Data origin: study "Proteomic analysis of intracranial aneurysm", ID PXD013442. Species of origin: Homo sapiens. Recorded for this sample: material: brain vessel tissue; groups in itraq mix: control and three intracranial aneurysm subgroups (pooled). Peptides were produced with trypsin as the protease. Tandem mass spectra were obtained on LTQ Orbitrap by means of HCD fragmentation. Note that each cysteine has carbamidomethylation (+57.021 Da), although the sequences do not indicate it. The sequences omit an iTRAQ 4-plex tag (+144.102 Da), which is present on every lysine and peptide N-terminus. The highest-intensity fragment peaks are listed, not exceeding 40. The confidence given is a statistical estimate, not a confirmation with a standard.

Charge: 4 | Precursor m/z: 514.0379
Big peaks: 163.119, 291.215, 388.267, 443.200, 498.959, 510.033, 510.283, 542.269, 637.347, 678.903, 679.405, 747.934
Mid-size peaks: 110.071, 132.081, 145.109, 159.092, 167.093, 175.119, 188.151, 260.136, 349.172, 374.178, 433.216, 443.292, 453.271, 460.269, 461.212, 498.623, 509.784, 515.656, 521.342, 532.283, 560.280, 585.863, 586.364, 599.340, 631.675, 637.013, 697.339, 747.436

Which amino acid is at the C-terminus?
Lysine, i.e. K.

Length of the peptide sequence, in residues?
Residue count: 13.

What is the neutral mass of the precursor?
Using (m/z − 1.00728) × 4, the mass is 2052.122 Da.

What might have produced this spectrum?
DNSVHWERPQKPK
P(correct): 0.99
Other possibilities: n/a

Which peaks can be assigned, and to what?
imm H 110.07
whole tag 145.11
imm W 159.09
b1 260.14
y1 291.22
b5++ 349.17
b2 374.18
y2 388.27
a3 433.22
b3-H2O 443.20
y5++ 443.29
b3 461.21
y9+++ 498.62
y9+++ isotope 498.96
precursor-NH3++++ 509.78
precursor-NH3++++ isotope 510.03
precursor-NH3++++ 2nd isotope 510.28
y6++ 521.34
a4 532.28
b4-H2O 542.27
b4 560.28
y7++ 585.86
y7++ isotope 586.36
y8++ 678.90
y8++ isotope 679.41
b5 697.34
y9++ 747.44

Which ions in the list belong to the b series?
b1, b2, b3, b4 and b5.

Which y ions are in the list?
y1, y2, y5, y6, y7, y8 and y9.

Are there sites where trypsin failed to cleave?
Missed sites: 0.